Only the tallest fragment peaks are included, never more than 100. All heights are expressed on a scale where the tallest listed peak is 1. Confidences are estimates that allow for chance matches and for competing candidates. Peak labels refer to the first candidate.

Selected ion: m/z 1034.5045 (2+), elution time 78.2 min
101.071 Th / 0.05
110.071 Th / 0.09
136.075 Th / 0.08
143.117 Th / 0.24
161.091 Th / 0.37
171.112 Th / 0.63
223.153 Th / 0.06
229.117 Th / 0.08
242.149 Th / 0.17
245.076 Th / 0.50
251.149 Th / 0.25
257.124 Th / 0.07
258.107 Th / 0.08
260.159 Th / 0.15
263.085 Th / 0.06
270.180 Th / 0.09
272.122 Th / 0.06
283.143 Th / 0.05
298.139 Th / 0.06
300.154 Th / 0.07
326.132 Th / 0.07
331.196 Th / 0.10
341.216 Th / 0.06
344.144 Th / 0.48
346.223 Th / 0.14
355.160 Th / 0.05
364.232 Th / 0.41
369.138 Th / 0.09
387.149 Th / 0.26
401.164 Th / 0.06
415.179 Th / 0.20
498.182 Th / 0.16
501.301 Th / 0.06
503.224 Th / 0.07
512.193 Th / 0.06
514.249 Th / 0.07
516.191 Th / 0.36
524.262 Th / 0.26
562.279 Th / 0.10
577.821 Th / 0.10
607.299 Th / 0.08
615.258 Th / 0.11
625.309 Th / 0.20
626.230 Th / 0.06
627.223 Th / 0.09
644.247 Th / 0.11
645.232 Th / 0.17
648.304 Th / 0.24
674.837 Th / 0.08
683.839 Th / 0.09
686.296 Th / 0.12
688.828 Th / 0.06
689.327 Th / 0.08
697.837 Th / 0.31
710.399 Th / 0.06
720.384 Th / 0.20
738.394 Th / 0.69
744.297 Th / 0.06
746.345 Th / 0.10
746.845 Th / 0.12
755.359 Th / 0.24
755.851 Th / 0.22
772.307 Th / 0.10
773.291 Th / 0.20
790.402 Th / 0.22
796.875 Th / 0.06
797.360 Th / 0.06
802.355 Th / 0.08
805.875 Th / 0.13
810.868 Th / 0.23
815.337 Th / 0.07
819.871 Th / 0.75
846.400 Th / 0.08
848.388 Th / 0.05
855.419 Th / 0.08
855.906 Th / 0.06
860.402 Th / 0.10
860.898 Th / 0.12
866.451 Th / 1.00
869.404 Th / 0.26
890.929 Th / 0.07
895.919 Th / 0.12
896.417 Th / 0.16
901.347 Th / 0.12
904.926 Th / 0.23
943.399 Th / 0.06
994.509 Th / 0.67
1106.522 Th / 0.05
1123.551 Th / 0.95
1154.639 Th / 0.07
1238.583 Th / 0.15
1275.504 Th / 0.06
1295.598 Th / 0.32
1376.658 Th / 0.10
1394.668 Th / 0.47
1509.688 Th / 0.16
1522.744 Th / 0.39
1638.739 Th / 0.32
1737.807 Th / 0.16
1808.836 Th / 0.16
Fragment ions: 161.091 [y2 +AA], 260.159 [y3 +V], 331.196 [y4 +A], 251.149 [b2 +HL], 364.232 [b3 +I], 524.262 [b4 +C[Carbamidomethyl]], 625.309 [b5 +T], 738.394 [b6 +L], 866.451 [b7 +Q], 994.509 [b8 +Q], 1123.551 [b9 +E], 562.279 [b9(2+)], 1238.583 [b10 +N[Deamidated]], 1295.598 [b11 +G], 648.304 [b11(2+)], 1394.668 [b12 +V], 697.837 [b12(2+)], 1509.688 [b13 +D], 1638.739 [b14 +E], 819.871 [b14(2+)], 1737.807 [b15 +V], 869.404 [b15(2+)], 1808.836 [b16 +A], 904.926 [b16(2+)], 242.149 [y3-H2O], 346.223 [b3-H2O], 607.299 [b5-H2O], 720.384 [b6-H2O], 1106.522 [b9-NH3], 1376.658 [b12-H2O], 688.828 [b12-H2O(2+)], 689.327 [b12-NH3(2+)], 746.345 [b13-H2O(2+)], 810.868 [b14-H2O(2+)], 860.402 [b15-H2O(2+)], 860.898 [b15-NH3(2+)], 895.919 [b16-H2O(2+)], 896.417 [b16-NH3(2+)], 223.153 [a2], 710.399 [a6], 143.117 [int VA-CO], 171.112 [int VA], 229.117 [int EV], 245.076 [int EN[Deamidated]], 257.124 [int QQ], 258.107 [int QE], 270.180 [int VAV], 272.122 [int N[Deamidated]GV], 300.154 [int EVA], 326.132 [int VDE-H2O], 341.216 [int VAVA], 344.144 [int VDE], 387.149 [int N[Deamidated]GVD], 401.164 [int EN[Deamidated]GV], 415.179 [int DEVA], 503.224 [int C[Carbamidomethyl]TLQ], 101.071 [immonium Q], 110.071 [immonium H], 746.845 [b13-H2O(2+) 13C]
Peptide: HLIC[Carbamidomethyl]TLQQEN[Deamidated]GVDEVAVAA
Est. probability: 0.99
Mods: carbamidomethylation on C4 and deamidation on N10; Chemical formula: C87H142N24O32S; Calculated monoisotopic mass: 2066.9943 Da; Precursor mass error: +0.1 ppm; Share of listed intensity explained: 75%; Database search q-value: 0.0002; Source protein: Glycine cleavage system P protein (AXG93_1062s1130, A0A176W5Y8); Residues: 1025-1043; Observed mass: 2066.994 Da

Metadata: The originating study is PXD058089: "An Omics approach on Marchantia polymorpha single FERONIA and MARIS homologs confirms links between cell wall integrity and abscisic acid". Organism of origin: Marchantia polymorpha. The study compares Marchantia polymorpha knock-down mutants of the FERONIA homolog (Mpfer-1) and the MARIS homolog (Mpmri-1) with wild-type Tak-1 and Tak-2 by transcriptomics and proteomics. It asks how these cell wall integrity components regulate defense and abscisic acid responses. Thalli with rhizoids ground, urea/DTT extraction, chloroform-methanol precipitation, trypsin digest; pooled library SCX StageTip fractionation; EASY-nLC 1200 C18 nanoLC, Q Exactive Plus, data-dependent Top15 HCD. Experimental condition: run type: fraction series; material: thallus with rhizoids; pooled conditions: Tak-1, Tak-2, Mpfer-1, Mpmri-1; extract: strong cation exchange fractionation; fraction: SCX fraction 7. The protease used was trypsin. These are HCD spectra acquired on Q Exactive Plus.